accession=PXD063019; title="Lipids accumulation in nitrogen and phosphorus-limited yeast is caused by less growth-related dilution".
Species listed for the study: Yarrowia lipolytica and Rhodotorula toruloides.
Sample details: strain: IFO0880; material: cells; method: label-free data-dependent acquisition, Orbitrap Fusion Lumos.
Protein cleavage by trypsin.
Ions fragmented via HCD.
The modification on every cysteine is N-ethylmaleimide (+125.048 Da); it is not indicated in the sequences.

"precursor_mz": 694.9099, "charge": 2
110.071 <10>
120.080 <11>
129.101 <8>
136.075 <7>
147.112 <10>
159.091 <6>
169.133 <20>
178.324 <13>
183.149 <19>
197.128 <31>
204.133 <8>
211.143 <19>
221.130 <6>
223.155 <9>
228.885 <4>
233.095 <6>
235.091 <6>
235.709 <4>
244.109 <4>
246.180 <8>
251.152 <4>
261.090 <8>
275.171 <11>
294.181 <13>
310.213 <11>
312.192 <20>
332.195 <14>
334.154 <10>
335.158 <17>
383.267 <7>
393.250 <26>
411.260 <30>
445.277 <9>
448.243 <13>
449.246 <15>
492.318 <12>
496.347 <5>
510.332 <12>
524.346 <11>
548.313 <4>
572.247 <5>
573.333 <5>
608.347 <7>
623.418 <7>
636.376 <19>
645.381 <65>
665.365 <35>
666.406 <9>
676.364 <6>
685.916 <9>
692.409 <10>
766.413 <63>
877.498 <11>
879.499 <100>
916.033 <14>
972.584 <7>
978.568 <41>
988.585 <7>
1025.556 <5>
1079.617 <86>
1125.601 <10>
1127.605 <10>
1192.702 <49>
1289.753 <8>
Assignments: 147.112 is y1+, 204.133 is y2+, 275.171 is y3+, 332.195 is y4+, 445.277 is y5+, 608.347 is y6+, 665.365 is y7+, 766.413 is y8+, 879.499 is y9+, 978.568 is y10+, 1079.617 is y11+, 1192.702 is y12+, 1289.753 is y13+, 645.381 is y13++, 197.128 is b2+, 310.213 is b3+, 411.260 is b4+, 510.332 is b5+, 623.418 is b6+, 129.101 is y1-H2O+, 636.376 is y13-H2O++, 393.250 is b4-H2O+, 492.318 is b5-H2O+, 169.133 is a2+, 383.267 is a4+, 685.916 is p-H2O++, 183.149 is internal PL-CO, 211.143 is internal PL, 294.181 is internal PLT-H2O, 312.192 is internal PLT, 524.346 is internal PLTVL, 136.075 is immonium Y
Peptide: VPLTVLTGYLGAGK
P(correct): 0.99
Modified residues: none
Calculated monoisotopic mass: 1387.8075 Da
Error: -1.6 ppm
Matched intensity: 75%
Backbone bonds with an ion: 13 of 13
Order not fixed by the main ion series: none